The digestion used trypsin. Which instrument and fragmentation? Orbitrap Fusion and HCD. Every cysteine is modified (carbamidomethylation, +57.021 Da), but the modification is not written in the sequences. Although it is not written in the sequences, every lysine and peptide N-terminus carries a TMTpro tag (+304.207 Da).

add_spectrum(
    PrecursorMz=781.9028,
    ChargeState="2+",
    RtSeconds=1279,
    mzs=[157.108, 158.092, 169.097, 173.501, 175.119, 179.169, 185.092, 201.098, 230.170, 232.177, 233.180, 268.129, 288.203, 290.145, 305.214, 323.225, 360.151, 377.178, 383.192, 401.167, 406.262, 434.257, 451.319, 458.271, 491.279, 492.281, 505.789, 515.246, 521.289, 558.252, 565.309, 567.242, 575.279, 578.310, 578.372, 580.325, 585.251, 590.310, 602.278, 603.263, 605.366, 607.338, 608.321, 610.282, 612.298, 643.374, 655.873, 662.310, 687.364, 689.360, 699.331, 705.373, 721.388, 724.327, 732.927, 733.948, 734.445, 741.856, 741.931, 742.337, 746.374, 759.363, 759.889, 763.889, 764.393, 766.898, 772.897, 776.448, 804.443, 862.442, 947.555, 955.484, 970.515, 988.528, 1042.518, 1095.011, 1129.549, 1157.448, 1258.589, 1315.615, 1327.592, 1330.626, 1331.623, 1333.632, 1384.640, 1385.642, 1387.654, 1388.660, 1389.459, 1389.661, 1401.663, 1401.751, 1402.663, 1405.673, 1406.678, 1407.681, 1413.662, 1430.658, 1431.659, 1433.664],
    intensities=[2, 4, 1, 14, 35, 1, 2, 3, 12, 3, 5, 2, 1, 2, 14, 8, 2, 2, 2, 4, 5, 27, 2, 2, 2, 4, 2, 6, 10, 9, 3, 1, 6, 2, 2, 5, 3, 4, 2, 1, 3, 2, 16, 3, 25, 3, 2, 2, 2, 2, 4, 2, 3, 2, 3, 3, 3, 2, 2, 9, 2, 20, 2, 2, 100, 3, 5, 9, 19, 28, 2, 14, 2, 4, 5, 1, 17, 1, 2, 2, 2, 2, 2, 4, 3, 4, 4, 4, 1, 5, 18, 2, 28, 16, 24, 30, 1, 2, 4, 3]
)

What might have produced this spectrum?
ESSPVPSPTSDR, near certain

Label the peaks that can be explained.
y1 = 175.119 | b1 = 434.257 | y7 = 759.363 | b5 = 804.443 | y11 = 1129.549 | b3 = 608.321 | tag ion = 305.214 | y9 = 955.484 | b2 = 521.289 | y7-NH3 = 742.337 | y5-NH3 = 558.252 | a5 = 776.448 | y5 = 575.279 | a1 = 406.262 | prec-H2O²⁺ = 772.897 | y10 = 1042.518 | a3 = 580.325 | int PTSD = 401.167 | y1-NH3 = 158.092 | b3-H2O = 590.310 | b7 = 988.528 | int PSPTSD = 585.251 | y3-NH3 = 360.151 | b4 = 705.373 | y6 = 662.310 | y3 = 377.178 | y1-H2O = 157.108 | b4-H2O = 687.364 | int PSPT = 383.192 | b7-H2O = 970.515 | y2 = 290.145

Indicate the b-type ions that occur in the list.
b1, b2, b3, b4, b5 and b7.

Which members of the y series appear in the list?
y1, y2, y3, y5, y6, y7, y9, y10 and y11.

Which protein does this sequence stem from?
Spectrin beta chain (Sptbn1, A6JQC5), residues 2162 to 2173.